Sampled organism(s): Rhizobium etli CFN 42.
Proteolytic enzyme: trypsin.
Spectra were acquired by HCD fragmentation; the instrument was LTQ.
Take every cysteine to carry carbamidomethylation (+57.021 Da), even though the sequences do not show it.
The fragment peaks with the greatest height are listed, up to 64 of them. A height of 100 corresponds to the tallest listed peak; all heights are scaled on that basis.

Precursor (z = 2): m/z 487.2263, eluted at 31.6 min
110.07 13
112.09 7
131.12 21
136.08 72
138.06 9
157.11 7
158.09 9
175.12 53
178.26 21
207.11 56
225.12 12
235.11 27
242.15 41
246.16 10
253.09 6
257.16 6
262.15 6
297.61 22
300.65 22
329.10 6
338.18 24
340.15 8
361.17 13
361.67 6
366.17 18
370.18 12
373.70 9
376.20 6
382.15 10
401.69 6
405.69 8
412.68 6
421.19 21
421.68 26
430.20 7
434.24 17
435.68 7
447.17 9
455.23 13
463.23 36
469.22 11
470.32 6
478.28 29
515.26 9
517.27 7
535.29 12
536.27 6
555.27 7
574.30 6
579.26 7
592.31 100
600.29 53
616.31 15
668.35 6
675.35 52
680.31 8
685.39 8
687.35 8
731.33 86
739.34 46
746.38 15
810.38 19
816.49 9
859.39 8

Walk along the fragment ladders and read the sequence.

Precursor neutral mass is 972.438 Da (m/z 487.2263, charge state 2+).

The y series is read from the C-terminus and starts from water plus a proton (19.018):
y1 175.12: +156.10 = R
y2 246.16: +71.04 = A
y4 434.24: +188.08 = tentatively G + M, or S + T, order unknown
y5 535.29: +101.05 = T
y6 592.31: +57.02 = G
y7 739.34: +147.03 = M(+15.99)
y8 810.38: +71.04 = A
The last y ion falls 163.07 short of MH+, which corresponds to Y

With a proton (1.007) as the starting point, the b ladder from the N-terminus reads:
b2 235.11: +234.10 = tentatively A + Y, or F + S, or H + P, order unknown
b3 382.15: +147.04 = M(+15.99)

What the steps support is YAM(ox)GT[188.08]AR; they leave the rest open.

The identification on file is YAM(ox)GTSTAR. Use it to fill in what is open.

The gap of 188.08 is ST, calculated 188.080.
Whole peptide: calculated 972.433 Da, measured 972.438.

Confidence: 99%
What each peak is: 112.09 imm R-NH3, 136.08 imm Y, 157.11 y1-H2O, 158.09 y1-NH3, 175.12 y1, 207.11 a2, 235.11 b2, 246.16 y2, 338.18 y7-CH4SO²⁺, 361.17 y7-H2O²⁺, 370.18 y7²⁺, 373.70 y8-CH4SO²⁺, 382.15 b3, 405.69 y8²⁺, 434.24 y4, 455.23 parent-CH4SO²⁺, 517.27 y5-H2O, 535.29 y5, 574.30 y6-H2O, 592.31 y6, 675.35 y7-CH4SO, 739.34 y7, 746.38 y8-CH4SO, 810.38 y8